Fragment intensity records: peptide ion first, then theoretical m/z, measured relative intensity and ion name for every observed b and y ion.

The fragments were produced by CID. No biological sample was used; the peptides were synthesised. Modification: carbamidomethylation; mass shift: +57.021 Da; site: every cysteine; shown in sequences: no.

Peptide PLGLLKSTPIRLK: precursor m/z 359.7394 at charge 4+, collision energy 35
(147.113 : 4) y(1)
(211.144 : 8) b(2)
(260.197 : 3) y(2)
(268.166 : 10) b(3)
(311.718 : 4) b(6) 2+
(313.721 : 68) y(5) 2+
(314.875 : 11) y(8) 3+
(352.569 : 6) y(9) 3+
(364.245 : 3) y(6) 2+
(381.250 : 34) b(4)
(390.264 : 5) y(10) 3+
(392.920 : 20) b(11) 3+
(405.758 : 7) b(8) 2+
(407.761 : 26) y(7) 2+
(409.271 : 96) y(11) 3+
(416.298 : 10) y(3)
(430.615 : 18) b(12) 3+
(446.966 : 100) y(12) 3+
(454.284 : 5) b(9) 2+
(471.808 : 15) y(8) 2+
(494.334 : 16) b(5)
(528.350 : 13) y(9) 2+
(529.382 : 9) y(4)
(584.892 : 9) y(10) 2+
(613.403 : 23) y(11) 2+
(622.429 : 2) b(6)
(626.435 : 25) y(5)
(727.482 : 2) y(6)
(814.515 : 3) y(7)

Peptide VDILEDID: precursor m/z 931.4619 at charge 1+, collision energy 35
(328.187 : 2) b(3)
(441.271 : 3) b(4)
(491.198 : 2) y(4)
(570.313 : 8) b(5)
(604.282 : 2) y(5)
(685.340 : 34) b(6)
(717.367 : 2) y(6)
(798.424 : 100) b(7)

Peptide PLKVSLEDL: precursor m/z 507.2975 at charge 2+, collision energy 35
(211.144 : 9) b(2)
(247.129 : 14) y(2)
(339.239 : 6) b(3)
(376.171 : 6) y(3)
(384.237 : 6) b(7) 2+
(402.229 : 2) y(7) 2+
(438.307 : 7) b(4)
(441.750 : 100) b(8) 2+
(489.255 : 19) y(4)
(525.340 : 4) b(5)
(576.288 : 3) y(5)
(638.424 : 8) b(6)
(675.356 : 6) y(6)
(767.466 : 26) b(7)
(803.451 : 27) y(7)
(882.493 : 8) b(8)
(916.535 : 7) y(8)

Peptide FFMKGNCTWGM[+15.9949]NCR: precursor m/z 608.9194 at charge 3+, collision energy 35
(175.119 : 2) y(1)
(225.100 : 2) y(3) 2+
(277.643 : 1) b(4) 2+
(295.144 : 16) b(2)
(298.618 : 2) y(4) 2+
(327.128 : 11) y(5) 2+
(335.150 : 6) y(2)
(420.168 : 16) y(6) 2+
(426.185 : 9) b(3)
(443.191 : 11) b(7) 2+
(449.193 : 20) y(3)
(470.692 : 10) y(7) 2+
(493.715 : 14) b(8) 2+
(550.707 : 14) y(8) 2+
(554.280 : 12) b(4)
(586.754 : 45) b(9) 2+
(596.228 : 24) y(4)
(636.239 : 8) y(10) 2+
(653.249 : 100) y(5)
(688.783 : 5) b(11) 2+
(700.287 : 9) y(11) 2+
(725.344 : 8) b(6)
(745.804 : 2) b(12) 2+
(765.807 : 91) y(12) 2+
(825.820 : 6) b(13) 2+
(839.329 : 56) y(6)
(885.375 : 6) b(7)
(940.376 : 5) y(7)
(986.422 : 18) b(8)
(1172.502 : 4) b(9)

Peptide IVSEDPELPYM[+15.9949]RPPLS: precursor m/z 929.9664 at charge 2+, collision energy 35
(413.239 : 5) y(4)
(544.261 : 9) b(5)
(545.292 : 3) y(9) 2+
(569.341 : 10) y(5)
(641.314 : 2) b(6)
(658.339 : 7) y(11) 2+
(715.853 : 3) y(12) 2+
(716.376 : 5) y(6)
(723.850 : 1) b(12) 2+
(770.357 : 8) b(7)
(772.377 : 2) b(13) 2+
(780.374 : 2) y(13) 2+
(823.890 : 15) y(14) 2+
(873.424 : 5) y(15) 2+
(877.445 : 27) b(15) 2+
(879.439 : 3) y(7)
(883.441 : 57) b(8)
(976.492 : 100) y(8)
(980.494 : 1) b(9)
(1089.576 : 11) y(9)
(1143.557 : 2) b(10)
(1218.619 : 2) y(10)
(1290.592 : 5) b(11)
(1315.672 : 22) y(11)
(1430.698 : 3) y(12)
(1446.693 : 8) b(12)
(1646.773 : 1) y(14)

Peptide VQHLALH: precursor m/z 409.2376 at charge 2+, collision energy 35
(156.077 : 16) y(1)
(227.145 : 1) y(4) 2+
(228.134 : 33) b(2)
(269.161 : 4) y(2)
(295.674 : 41) y(5) 2+
(340.198 : 12) y(3)
(359.703 : 10) y(6) 2+
(365.193 : 21) b(3)
(453.282 : 17) y(4)
(478.277 : 7) b(4)
(549.314 : 4) b(5)
(590.341 : 100) y(5)
(662.398 : 18) b(6)
(718.399 : 1) y(6)

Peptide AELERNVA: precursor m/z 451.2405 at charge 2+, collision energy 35
(189.123 : 2) y(2)
(201.087 : 17) b(2)
(314.171 : 4) b(3)
(351.201 : 11) y(6) 2+
(357.182 : 3) b(6) 2+
(406.717 : 100) b(7) 2+
(415.722 : 2) y(7) 2+
(443.214 : 23) b(4)
(459.267 : 5) y(4)
(588.310 : 12) y(5)
(599.315 : 4) b(5)
(701.394 : 32) y(6)
(713.358 : 6) b(6)
(812.426 : 3) b(7)

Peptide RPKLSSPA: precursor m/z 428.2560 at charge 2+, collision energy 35
(187.108 : 100) y(2)
(254.161 : 30) b(2)
(274.140 : 17) y(3)
(335.206 : 31) b(6) 2+
(350.205 : 58) y(7) 2+
(361.172 : 5) y(4)
(382.256 : 8) b(3)
(383.732 : 37) b(7) 2+
(474.256 : 2) y(5)
(495.340 : 18) b(4)
(582.372 : 15) b(5)
(602.351 : 16) y(6)
(669.404 : 82) b(6)
(699.404 : 8) y(7)

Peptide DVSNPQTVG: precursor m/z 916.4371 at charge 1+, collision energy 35
(501.267 : 17) y(5)
(615.310 : 3) y(6)
(641.289 : 2) b(6)
(702.342 : 3) y(7)
(742.337 : 15) b(7)
(841.405 : 100) b(8)

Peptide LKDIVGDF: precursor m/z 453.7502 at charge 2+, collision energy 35
(166.086 : 93) y(1)
(242.186 : 22) b(2)
(281.113 : 11) y(2)
(313.697 : 4) b(6) 2+
(338.135 : 43) y(3)
(357.213 : 13) b(3)
(371.211 : 28) b(7) 2+
(397.208 : 6) y(7) 2+
(437.203 : 57) y(4)
(470.297 : 20) b(4)
(569.366 : 100) b(5)
(626.387 : 11) b(6)
(665.314 : 46) y(6)
(741.414 : 63) b(7)
(793.409 : 11) y(7)